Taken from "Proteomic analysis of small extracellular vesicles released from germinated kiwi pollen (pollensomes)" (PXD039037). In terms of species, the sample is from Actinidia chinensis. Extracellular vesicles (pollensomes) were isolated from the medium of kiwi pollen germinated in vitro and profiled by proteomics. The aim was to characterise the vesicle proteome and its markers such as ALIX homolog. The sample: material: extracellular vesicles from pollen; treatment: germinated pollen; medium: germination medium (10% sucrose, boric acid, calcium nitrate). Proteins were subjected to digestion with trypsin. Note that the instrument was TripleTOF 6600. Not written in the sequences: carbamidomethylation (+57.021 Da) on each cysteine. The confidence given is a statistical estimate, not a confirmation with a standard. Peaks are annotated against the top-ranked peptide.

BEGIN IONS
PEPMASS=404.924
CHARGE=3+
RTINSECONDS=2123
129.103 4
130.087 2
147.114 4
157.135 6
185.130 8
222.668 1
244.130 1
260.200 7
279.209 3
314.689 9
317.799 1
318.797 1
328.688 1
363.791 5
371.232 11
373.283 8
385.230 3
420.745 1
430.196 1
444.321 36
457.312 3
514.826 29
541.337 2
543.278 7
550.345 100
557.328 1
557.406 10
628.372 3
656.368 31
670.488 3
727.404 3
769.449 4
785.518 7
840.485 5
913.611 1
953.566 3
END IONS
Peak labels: y1-18 (129.103), y1-17 (130.087), y1 (147.114), a2 (157.135), b2 (185.130), y4^2 (222.668), int. DK (244.130), y2 (260.200), y5^2 (279.209), b6^2 (328.688), y3 (373.283), b7^2 (385.230), b8^2 (420.745), int. ADKD (430.196), y4 (444.321), y8^2 (457.312), y9^2 (514.826), y10-18^2 (541.337), b5 (543.278), y10^2 (550.345), y5 (557.406), a6 (628.372), b6 (656.368), y6 (670.488), b7 (769.449), y7 (785.518), b8 (840.485), y8 (913.611), b9 (953.566)
Best hit: IADKDILALIK 99%
Modifications: none | Formula: C56H101N13O16 | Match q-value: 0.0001 | Precursor neutral mass: 1211.750 Da | Order not fixed by the main ion series: none